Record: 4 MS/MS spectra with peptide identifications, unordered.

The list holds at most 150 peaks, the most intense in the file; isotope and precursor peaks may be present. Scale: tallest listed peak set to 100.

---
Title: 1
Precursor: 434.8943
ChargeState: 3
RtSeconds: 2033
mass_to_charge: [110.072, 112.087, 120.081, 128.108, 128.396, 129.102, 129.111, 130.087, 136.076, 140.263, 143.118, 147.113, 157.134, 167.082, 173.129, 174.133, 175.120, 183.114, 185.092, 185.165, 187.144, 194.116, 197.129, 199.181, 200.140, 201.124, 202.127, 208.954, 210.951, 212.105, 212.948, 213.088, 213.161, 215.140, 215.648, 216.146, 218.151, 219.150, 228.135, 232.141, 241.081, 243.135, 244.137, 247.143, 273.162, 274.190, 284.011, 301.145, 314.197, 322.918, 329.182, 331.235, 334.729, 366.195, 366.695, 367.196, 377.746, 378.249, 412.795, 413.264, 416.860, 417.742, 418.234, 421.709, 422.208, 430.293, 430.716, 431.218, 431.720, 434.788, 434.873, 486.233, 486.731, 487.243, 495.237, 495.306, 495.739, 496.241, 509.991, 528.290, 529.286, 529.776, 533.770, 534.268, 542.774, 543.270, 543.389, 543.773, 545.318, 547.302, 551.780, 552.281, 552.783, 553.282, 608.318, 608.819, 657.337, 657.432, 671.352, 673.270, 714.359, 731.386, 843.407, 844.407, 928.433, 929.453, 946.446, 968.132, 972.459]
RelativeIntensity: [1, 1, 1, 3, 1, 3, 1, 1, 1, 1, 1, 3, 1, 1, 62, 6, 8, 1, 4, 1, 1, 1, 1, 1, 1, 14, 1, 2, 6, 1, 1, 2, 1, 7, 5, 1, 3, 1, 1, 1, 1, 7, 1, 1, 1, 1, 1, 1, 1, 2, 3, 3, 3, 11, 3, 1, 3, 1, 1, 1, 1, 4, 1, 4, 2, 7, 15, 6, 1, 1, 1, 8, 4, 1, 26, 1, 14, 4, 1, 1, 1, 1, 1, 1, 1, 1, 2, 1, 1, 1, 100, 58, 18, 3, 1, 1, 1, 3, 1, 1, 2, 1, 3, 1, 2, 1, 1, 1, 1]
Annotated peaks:
| m/z | ion |
|---|---|
| 175.12 | y1 +R |
| 430.29 | y3 +VR |
| 215.65 | y3(2+) |
| 545.32 | y4 +D |
| 273.16 | y4(2+) |
| 731.39 | y6 +GE |
| 366.20 | y6(2+) |
| 430.72 | y7(2+) +E |
| 495.24 | y8(2+) +E |
| 551.78 | y9(2+) +L |
| 608.32 | y10(2+) +I |
| 201.12 | b2 +SI |
| 972.46 | b9 |
| 314.20 | y2-17 |
| 413.26 | y3-17 |
| 528.29 | y4-17 |
| 657.34 | y5-17 |
| 714.36 | y6-17 |
| 421.71 | y7-18(2+) |
| 486.23 | y8-18(2+) |
| 542.77 | y9-18(2+) |
| 183.11 | b2-18 |
| 173.13 | a2 |
| 215.14 | internal LE-28 |
| 243.14 | internal LE |
| 112.09 | imm R-17 |
| 174.13 | a2 M+1 |
| 202.13 | b2 M+1 |
| 244.14 | internal LE M+1 |
| 366.70 | y6(2+) M+1 |
| 367.20 | y6(2+) M+2 |
| 422.21 | y7-18(2+) M+1 |
| 431.22 | y7(2+) M+1 |
| 431.72 | y7(2+) M+2 |
| 486.73 | y8-18(2+) M+1 |
| 495.74 | y8(2+) M+1 |
| 496.24 | y8(2+) M+2 |
| 552.28 | y9(2+) M+1 |
| 552.78 | y9(2+) M+2 |
| 553.28 | y9(2+) M+3 |
| 608.82 | y10(2+) M+1 |
Match: SILEEGEDVRR (prob. 99%)

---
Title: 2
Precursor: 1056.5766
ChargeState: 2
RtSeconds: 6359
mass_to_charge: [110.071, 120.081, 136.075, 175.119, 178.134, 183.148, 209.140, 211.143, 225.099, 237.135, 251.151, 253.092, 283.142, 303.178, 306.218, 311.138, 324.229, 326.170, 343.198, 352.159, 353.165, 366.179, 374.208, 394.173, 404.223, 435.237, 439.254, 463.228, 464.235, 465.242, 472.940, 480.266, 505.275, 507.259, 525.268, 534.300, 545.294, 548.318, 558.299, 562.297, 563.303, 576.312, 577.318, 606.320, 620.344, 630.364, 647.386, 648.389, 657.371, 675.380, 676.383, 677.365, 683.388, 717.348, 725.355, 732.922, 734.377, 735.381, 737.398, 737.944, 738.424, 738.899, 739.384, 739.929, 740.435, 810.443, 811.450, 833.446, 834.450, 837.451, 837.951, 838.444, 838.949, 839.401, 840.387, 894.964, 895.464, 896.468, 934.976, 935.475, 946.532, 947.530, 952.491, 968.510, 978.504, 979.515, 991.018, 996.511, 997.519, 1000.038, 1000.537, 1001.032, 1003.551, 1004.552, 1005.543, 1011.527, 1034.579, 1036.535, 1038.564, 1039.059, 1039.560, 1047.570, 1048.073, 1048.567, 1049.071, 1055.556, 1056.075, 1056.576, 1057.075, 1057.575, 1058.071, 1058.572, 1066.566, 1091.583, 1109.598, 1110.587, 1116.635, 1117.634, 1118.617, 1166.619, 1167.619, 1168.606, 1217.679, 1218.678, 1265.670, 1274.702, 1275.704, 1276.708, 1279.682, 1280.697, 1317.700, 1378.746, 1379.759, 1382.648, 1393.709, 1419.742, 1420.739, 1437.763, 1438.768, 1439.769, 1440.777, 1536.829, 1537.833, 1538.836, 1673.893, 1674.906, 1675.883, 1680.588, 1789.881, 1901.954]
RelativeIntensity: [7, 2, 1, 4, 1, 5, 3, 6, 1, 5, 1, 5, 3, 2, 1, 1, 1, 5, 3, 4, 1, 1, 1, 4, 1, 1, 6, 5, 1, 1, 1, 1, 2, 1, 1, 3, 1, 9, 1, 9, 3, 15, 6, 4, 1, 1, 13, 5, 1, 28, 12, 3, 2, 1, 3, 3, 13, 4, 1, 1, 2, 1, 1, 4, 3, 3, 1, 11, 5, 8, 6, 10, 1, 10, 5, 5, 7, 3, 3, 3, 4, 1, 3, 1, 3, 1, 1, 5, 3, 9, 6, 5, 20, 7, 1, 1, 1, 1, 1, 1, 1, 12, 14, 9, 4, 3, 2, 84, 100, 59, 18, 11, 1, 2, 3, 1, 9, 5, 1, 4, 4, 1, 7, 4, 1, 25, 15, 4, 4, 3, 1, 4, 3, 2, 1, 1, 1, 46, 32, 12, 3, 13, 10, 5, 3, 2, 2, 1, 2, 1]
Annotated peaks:
| m/z | ion |
|---|---|
| 175.12 | y1 +R |
| 303.18 | y2 +Q |
| 404.22 | y3 +T |
| 505.28 | y4 +T |
| 606.32 | y5 +T |
| 734.38 | y7 +GA |
| 833.45 | y8 +V |
| 946.53 | y9 +I |
| 1003.55 | y10 +G |
| 1116.64 | y11 +L |
| 1217.68 | y12 +T |
| 1274.70 | y13 +G |
| 1437.76 | y14 +Y |
| 1536.83 | y15 +V |
| 1673.89 | y16 +H |
| 837.45 | y16(2+) |
| 894.96 | y17(2+) +D |
| 1000.04 | y19(2+) +PI |
| 211.14 | b2 +LP |
| 324.23 | b3 +I |
| 439.25 | b4 +D |
| 576.31 | b5 +H |
| 675.38 | b6 +V |
| 838.44 | b7 +Y |
| 895.46 | b8 +G |
| 996.51 | b9 +T |
| 1109.60 | b10 +L |
| 1166.62 | b11 +G |
| 717.35 | y7-17 |
| 1420.74 | y14-17 |
| 991.02 | y19-18(2+) |
| 306.22 | b3-18 |
| 558.30 | b5-18 |
| 657.37 | b6-18 |
| 978.50 | b9-18 |
| 1091.58 | b10-18 |
| 183.15 | a2 |
| 548.32 | a5 |
| 647.39 | a6 |
| 1047.57 | parent-18(2+) |
| 1056.58 | parent(2+) |
| 209.14 | internal HV-28 |
| 225.10 | internal DH-28 |
| 237.14 | internal HV |
| 253.09 | internal DH |
| 326.17 | internal PID |
| 352.16 | internal DHV |
| 366.18 | internal IDH |
| 463.23 | internal PIDH |
| 465.24 | internal IDHV |
| 562.30 | internal PIDHV |
| 110.07 | imm H |
| 136.08 | imm Y |
| 353.17 | internal DHV M+1 |
| 464.24 | internal PIDH M+1 |
| 563.30 | internal PIDHV M+1 |
| 577.32 | b5 M+1 |
| 648.39 | a6 M+1 |
| 676.38 | b6 M+1 |
| 735.38 | y7 M+1 |
| 834.45 | y8 M+1 |
| 837.95 | y16(2+) M+1 |
| 896.47 | b8 M+1 |
| 947.53 | y9 M+1 |
| 979.52 | b9-18 M+1 |
| 997.52 | b9 M+1 |
| 1000.54 | y19(2+) M+1 |
| 1001.03 | y19(2+) M+2 |
| 1004.55 | y10 M+1 |
| 1048.07 | parent-18(2+) M+1 |
| 1048.57 | parent-18(2+) M+2 |
| 1049.07 | parent-18(2+) M+3 |
| 1057.08 | parent(2+) M+1 |
| 1057.58 | parent(2+) M+2 |
| 1058.07 | parent(2+) M+3 |
| 1117.63 | y11 M+1 |
| 1167.62 | b11 M+1 |
| 1218.68 | y12 M+1 |
| 1275.70 | y13 M+1 |
| 1276.71 | y13 M+2 |
| 1438.77 | y14 M+1 |
| 1439.77 | y14 M+2 |
| 1440.78 | y14 M+3 |
| 1537.83 | y15 M+1 |
| 1538.84 | y15 M+2 |
| 1674.91 | y16 M+1 |
Match: LPIDHVYGTLGIVGATTTQR (prob. 99%)

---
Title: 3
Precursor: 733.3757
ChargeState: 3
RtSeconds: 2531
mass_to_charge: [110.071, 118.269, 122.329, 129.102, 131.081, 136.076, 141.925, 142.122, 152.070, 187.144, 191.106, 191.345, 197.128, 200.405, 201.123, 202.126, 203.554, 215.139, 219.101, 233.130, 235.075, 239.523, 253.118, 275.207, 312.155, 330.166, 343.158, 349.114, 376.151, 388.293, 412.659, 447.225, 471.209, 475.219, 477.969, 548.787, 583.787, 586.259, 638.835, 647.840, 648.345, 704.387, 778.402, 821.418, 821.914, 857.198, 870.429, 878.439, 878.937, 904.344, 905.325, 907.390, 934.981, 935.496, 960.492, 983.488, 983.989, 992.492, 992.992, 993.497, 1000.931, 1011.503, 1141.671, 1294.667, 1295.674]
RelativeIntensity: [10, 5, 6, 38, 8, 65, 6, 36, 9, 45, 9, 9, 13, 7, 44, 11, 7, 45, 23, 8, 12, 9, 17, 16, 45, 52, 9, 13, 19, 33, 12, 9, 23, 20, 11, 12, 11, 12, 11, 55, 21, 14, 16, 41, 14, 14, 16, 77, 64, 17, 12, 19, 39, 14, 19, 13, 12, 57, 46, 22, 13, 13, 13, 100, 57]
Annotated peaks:
| m/z | ion |
|---|---|
| 275.21 | y2 +KK |
| 388.29 | y3 +I |
| 548.79 | y10(2+) |
| 1294.67 | y12 +PT |
| 647.84 | y12(2+) |
| 704.39 | y13(2+) +I |
| 821.42 | y15(2+) +SM(ox) |
| 878.44 | y16(2+) +N |
| 934.98 | y17(2+) +L |
| 992.49 | y18(2+) +D |
| 215.14 | b2 +LT |
| 330.17 | b3 +D |
| 129.10 | y1-18 |
| 638.84 | y12-18(2+) |
| 960.49 | y18-64(2+) |
| 197.13 | b2-18 |
| 312.16 | b3-18 |
| 983.49 | b9-18 |
| 187.14 | a2 |
| 235.08 | internal SM(ox) |
| 343.16 | internal DLN |
| 110.07 | imm H |
| 648.35 | y12(2+) M+1 |
| 821.91 | y15(2+) M+1 |
| 878.94 | y16(2+) M+1 |
| 992.99 | y18(2+) M+1 |
| 993.50 | y18(2+) M+2 |
| 1295.67 | y12 M+1 |
Match: LTDLNSM(ox)IPTHGGDINDIKK (prob. 90%)

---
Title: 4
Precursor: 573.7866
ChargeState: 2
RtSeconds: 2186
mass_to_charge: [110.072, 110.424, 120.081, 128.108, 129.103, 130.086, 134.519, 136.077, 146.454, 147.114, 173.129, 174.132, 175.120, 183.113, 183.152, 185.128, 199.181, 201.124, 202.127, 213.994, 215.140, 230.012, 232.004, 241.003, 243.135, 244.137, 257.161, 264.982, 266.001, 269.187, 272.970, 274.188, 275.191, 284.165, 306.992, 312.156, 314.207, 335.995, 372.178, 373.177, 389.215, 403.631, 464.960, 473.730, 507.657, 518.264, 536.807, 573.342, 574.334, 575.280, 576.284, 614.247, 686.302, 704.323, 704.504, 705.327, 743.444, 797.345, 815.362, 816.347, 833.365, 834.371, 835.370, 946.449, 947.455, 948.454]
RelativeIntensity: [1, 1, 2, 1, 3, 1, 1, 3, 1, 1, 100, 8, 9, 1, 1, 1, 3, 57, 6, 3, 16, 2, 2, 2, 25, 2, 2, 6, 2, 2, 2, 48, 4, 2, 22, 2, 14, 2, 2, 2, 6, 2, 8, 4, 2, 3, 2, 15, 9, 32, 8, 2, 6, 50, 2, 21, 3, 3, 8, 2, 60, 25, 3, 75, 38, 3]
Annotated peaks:
| m/z | ion |
|---|---|
| 175.12 | y1 +R |
| 274.19 | y2 +V |
| 389.22 | y3 +D |
| 518.26 | y4 +E |
| 704.32 | y6 +EG |
| 833.37 | y7 +E |
| 946.45 | y8 +L |
| 473.73 | y8(2+) |
| 201.12 | b2 +SI |
| 314.21 | b3 +L |
| 257.16 | y2-17 |
| 815.36 | y7-18 |
| 816.35 | y7-17 |
| 183.11 | b2-18 |
| 173.13 | a2 |
| 215.14 | internal LE-28 |
| 243.14 | internal LE |
| 372.18 | internal LEE |
| 174.13 | a2 M+1 |
| 202.13 | b2 M+1 |
| 244.14 | internal LE M+1 |
| 275.19 | y2 M+1 |
| 705.33 | y6 M+1 |
| 834.37 | y7 M+1 |
| 835.37 | y7 M+2 |
| 947.46 | y8 M+1 |
| 948.45 | y8 M+2 |
Match: SILEEGEDVR (prob. 99%)

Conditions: In terms of species, the sample is from Homo sapiens. Peptides were fragmented with HCD.